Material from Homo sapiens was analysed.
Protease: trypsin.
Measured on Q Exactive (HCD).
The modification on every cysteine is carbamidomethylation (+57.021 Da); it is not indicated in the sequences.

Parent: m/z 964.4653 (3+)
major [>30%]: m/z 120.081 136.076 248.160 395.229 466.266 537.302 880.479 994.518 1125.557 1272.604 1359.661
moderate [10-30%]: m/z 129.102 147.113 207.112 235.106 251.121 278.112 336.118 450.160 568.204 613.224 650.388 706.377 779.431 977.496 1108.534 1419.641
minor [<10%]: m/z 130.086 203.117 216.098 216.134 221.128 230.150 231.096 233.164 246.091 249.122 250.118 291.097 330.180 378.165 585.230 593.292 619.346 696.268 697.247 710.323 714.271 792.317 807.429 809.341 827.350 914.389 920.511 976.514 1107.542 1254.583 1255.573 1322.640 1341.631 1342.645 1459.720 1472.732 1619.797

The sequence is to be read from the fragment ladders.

Precursor m/z 964.4653 at 3+ works out to 2890.374 Da neutral mass.

y-ion ladder, read starting at the C-terminus, from H2O plus a proton (19.018):
y1 147.113: +128.095 = K
y2 248.160: +101.047 = T
y3 395.229: +147.069 = F
y4 466.266: +71.037 = A
y5 537.302: +71.036 = A
y6 650.388: +113.086 = L/I
y7 779.431: +129.043 = E
y8 880.479: +101.048 = T
y9 994.518: +114.039 = N
y10 1125.557: +131.039 = M
y12 1359.661: +234.104 = tentatively A + Y, or F + S, or H + P, order unknown
y13 1472.732: +113.071 = L/I
y14 1619.797: +147.065 = F
The whole peptide (MH+) lies 1271.58 above the last y ion, matching an unresolved gap

Reading from the N-terminal end, the b series starts at a proton (1.007):
b? 336.118: +335.111 = an unresolved gap
b? 450.160: +114.042 = N
b? 613.224: +163.064 = Y
b? 714.271: +101.047 = T
b? 827.350: +113.079 = L/I
b? 914.389: +87.039 = S
b? 1419.641: +505.252 = an unresolved gap

Given the precursor mass, the b ion at 914.389 and the y ion at 1619.797 break bonds that are 358.20 apart: an unresolved gap

What the steps support is [gap 335.111]NYTLS[gap 358.20]FL[gap 234.104]MNTELAAFTK; they leave the rest open. Leu and Ile weigh the same, so both are written L.

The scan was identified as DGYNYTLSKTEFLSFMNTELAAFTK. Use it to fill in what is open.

Gap 335.111 -> DGY (335.112)
Gap 358.20 -> KTE (358.185)
Gap 234.104 -> SF (234.100)
Its calculated mass is 2890.374 Da, and the precursor gives 2890.374.

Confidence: 99%
Fragment annotation:
mz,ion
147.113,y1
248.160,y2
395.229,y3
466.266,y4
537.302,y5
650.388,y6
779.431,y7
880.479,y8
994.518,y9
1125.557,y10
1359.661,y12
1472.732,y13
1619.797,y14
336.118,b3
450.160,b4
613.224,b5
714.271,b6
827.350,b7
914.389,b8
1419.641,b12
710.323,b12++
129.102,y1-H2O
130.086,y1-NH3
230.150,y2-H2O
976.514,y9-H2O
977.496,y9-NH3
1107.542,y10-H2O
1108.534,y10-NH3
1342.645,y12-NH3
696.268,b6-H2O
697.247,b6-NH3
809.341,b7-H2O
585.230,a5
207.112,internal-SF-CO
216.098,internal-NT
216.134,internal-SK
221.128,internal-FT-CO
231.096,internal-TE
235.106,internal-SF
246.091,internal-MN
249.122,internal-FT
250.118,internal-YN-CO
278.112,internal-YN
378.165,internal-TEF
120.081,imm(F)
136.076,imm(Y)